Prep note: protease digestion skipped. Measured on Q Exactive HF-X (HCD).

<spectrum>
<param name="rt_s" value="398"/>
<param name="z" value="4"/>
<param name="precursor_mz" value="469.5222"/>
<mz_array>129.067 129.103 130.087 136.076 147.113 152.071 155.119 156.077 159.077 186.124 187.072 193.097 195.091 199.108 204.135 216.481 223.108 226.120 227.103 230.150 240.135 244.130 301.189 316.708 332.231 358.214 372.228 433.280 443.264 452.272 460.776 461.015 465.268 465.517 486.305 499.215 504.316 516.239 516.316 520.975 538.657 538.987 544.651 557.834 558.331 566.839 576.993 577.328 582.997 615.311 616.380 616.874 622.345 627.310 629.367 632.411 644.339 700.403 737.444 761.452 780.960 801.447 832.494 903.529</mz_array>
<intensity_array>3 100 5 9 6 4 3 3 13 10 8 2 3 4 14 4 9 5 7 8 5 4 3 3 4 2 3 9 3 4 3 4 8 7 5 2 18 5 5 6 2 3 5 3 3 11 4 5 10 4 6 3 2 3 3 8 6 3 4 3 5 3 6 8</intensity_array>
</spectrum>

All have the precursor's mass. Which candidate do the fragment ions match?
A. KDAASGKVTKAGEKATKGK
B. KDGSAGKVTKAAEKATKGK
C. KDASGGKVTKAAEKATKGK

The answer is C, KDASGGKVTKAAEKATKGK. Matched b and y ion counts: 15 for A, 21 for B and 23 for C.

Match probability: 99%
Interpreted peaks: y1-H2O 129.10, y5 504.32, y2 204.14, int(AS) 159.08, y11++ 566.84, y18+++ 583.00, y2-H2O 186.12, y4 433.28, y9 903.53, int(TK) 230.15, parent-NH3++++ 465.27, int(DA) 187.07, y6 632.41, b2-NH3 227.10, parent-NH3++++ M+1 465.52, y12++ 616.38, b7 644.34, y16+++ 520.98, y1 147.11, y8 832.49, y1-NH3 130.09, b6 516.24, b2-H2O 226.12, b18+++ M+1 577.33, y16++ 780.96, y5-H2O 486.31, y10++ 516.32, y17+++ 544.65, b2 244.13, y9++ 452.27, y3 332.23, b18+++ 576.99, y15++ 737.44, y7 761.45, y6++ 316.71, y11-NH3++ 558.33, y11-H2O++ 557.83, b7-NH3 627.31, y9-H2O++ 443.26, int(TKA) 301.19, y7-H2O++ 372.23, b6-NH3 499.22